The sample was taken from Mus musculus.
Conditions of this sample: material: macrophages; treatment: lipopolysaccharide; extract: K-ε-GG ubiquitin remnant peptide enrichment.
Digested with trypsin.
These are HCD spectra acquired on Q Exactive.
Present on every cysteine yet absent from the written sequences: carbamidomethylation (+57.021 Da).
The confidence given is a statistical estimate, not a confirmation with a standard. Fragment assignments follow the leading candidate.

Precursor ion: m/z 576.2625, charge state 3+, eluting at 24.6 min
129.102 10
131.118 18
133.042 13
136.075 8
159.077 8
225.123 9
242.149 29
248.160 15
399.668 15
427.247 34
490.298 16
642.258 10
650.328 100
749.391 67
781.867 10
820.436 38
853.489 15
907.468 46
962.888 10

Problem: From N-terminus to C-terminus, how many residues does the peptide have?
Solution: 14 residues long.

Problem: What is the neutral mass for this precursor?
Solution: 1725.766 Da, which is the difference m/z − 1.00728 multiplied by 3.

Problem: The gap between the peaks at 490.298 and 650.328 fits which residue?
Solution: The spacing comes out at 160.030. That corresponds to cysteine (C) with carbamidomethylation, residue mass 160.031.

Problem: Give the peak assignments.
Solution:
y2+ +TK 248.16
y3+ +K(gg) 490.30
y4+ +C 650.33
y5+ +V 749.39
y6+ +A 820.44
y7+ +S 907.47
b2+ +LQ 242.15
y1-H2O+ 129.10
b2-NH3+ 225.12
internal SA 159.08
imm(C(cam)) 133.04

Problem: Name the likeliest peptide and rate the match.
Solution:
- LQDDTSCSAVCK(gg)TK: almost certain, 99%